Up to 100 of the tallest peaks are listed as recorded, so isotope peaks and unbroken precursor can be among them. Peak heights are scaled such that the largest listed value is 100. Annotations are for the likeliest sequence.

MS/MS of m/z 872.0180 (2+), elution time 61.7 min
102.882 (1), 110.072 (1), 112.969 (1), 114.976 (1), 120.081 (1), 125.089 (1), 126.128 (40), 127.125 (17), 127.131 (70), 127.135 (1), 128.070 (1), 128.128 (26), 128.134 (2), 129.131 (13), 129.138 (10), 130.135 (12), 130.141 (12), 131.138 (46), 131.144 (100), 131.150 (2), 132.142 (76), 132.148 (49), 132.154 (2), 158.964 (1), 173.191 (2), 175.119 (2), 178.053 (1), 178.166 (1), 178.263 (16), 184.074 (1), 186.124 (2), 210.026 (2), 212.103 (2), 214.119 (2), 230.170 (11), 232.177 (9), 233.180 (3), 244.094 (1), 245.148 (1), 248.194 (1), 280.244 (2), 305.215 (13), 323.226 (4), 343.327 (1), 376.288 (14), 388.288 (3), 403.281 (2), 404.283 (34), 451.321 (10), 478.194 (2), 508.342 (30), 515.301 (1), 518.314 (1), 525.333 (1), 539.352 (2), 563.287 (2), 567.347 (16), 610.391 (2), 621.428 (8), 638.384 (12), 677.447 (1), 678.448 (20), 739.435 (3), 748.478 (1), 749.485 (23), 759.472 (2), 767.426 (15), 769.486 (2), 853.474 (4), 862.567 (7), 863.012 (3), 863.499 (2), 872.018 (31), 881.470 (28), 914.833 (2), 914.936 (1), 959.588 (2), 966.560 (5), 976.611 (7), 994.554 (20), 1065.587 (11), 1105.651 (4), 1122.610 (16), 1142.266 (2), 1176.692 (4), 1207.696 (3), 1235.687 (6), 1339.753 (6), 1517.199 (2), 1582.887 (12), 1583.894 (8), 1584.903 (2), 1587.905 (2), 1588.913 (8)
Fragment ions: 451.321: y1 +K[+304.2071]; 508.342: y2 +G; 621.428: y3 +I; 678.448: y4 +G; 749.485: y5 +A; 862.567: y6 +I; 976.611: y7 +N; 1105.651: y8 +E; 1176.692: y9 +A; 1339.753: y10 +Y; 404.283: b1 +[+304.2071]-V; 567.347: b2 +Y; 638.384: b3 +A; 767.426: b4 +E; 881.470: b5 +N; 994.554: b6 +I; 1065.587: b7 +A; 1122.610: b8 +G; 1235.687: b9 +I; 959.588: y7-NH3; 376.288: a1; 539.352: a2; 610.391: a3; 739.435: a4; 853.474: a5; 966.560: a6; 1207.696: a9; 863.012: p-H2O(2+); 863.499: p-NH3(2+); 872.018: p(2+); 244.094: EN internal; 478.194: YAEN internal; 305.215: whole tag; 126.128: tag reporter; 127.125: tag reporter; 127.131: tag reporter; 127.135: tag reporter; 128.128: tag reporter; 128.134: tag reporter; 129.131: tag reporter; 129.138: tag reporter; 130.135: tag reporter; 130.141: tag reporter; 131.138: tag reporter; 131.144: tag reporter; 131.150: tag reporter; 132.142: tag reporter; 132.148: tag reporter; 132.154: tag reporter
Best hit: [+304.2071]-VYAENIAGIGK[+304.2071] (high)
Bond coverage: 10 of 10; Order not fixed by the main ion series: none

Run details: The sample under study is from Mus musculus. Sample details: material: heart. The protein sample was treated with trypsin for digestion. Fragmentation: HCD; instrument: Orbitrap Fusion Lumos.